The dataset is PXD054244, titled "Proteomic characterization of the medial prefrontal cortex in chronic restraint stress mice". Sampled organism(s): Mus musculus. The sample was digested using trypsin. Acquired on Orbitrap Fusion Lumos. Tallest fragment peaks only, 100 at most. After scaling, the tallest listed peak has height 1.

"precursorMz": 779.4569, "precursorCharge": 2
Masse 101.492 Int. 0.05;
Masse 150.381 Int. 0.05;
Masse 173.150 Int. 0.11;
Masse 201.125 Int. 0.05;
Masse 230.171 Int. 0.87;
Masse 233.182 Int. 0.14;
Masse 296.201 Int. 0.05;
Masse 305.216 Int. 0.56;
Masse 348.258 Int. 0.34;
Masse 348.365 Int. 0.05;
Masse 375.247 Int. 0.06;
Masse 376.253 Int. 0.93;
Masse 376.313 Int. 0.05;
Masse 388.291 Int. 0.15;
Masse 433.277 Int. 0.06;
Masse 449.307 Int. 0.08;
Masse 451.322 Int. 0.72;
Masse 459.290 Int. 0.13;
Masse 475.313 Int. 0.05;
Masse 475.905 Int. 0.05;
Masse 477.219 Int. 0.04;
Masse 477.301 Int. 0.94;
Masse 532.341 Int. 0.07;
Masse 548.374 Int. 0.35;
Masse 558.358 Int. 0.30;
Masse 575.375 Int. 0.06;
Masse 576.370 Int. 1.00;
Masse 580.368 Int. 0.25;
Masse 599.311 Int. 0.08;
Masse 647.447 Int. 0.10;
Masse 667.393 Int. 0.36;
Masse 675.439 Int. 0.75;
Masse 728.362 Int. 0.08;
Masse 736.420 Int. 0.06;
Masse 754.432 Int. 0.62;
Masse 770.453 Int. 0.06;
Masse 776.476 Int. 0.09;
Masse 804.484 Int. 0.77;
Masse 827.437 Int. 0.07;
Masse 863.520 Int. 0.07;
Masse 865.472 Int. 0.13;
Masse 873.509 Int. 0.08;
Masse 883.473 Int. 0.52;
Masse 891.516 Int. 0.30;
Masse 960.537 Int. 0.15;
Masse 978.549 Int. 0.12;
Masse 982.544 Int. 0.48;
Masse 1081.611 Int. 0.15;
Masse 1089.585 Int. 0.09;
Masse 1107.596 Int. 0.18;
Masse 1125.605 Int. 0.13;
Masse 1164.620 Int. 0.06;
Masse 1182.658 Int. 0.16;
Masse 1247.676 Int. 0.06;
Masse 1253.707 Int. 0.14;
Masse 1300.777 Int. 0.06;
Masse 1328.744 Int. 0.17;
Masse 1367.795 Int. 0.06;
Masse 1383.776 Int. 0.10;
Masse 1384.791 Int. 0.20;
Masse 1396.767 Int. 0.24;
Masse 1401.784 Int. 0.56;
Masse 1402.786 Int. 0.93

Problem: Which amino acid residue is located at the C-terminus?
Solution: Lysine (K).

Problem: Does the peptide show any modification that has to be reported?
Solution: Yes. To report: a TMTpro tag on the N-terminus and a TMTpro tag on K9.

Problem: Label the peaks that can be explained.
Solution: y1 = 451.32; y2 = 580.37; y3 = 667.39; y4 = 754.43; y5 = 883.47; y6 = 982.54; y7 = 1081.61; y8 = 1182.66; b1 = 376.25; b2 = 477.30; b3 = 576.37; b4 = 675.44; b5 = 804.48; b6 = 891.52; b7 = 978.55; b8 = 1107.60; y4-H2O = 736.42; b2-H2O = 459.29; b3-H2O = 558.36; b6-H2O = 873.51; b7-H2O = 960.54; b8-H2O = 1089.59; a1 = 348.26; a2 = 449.31; a3 = 548.37; a4 = 647.45; a6 = 863.52; p-H2O++ = 770.45; internal-TV = 201.13; intact tag = 305.22

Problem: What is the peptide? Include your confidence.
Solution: [+304.2071]-ATVVESSEK[+304.2071]
Posterior probability: 99%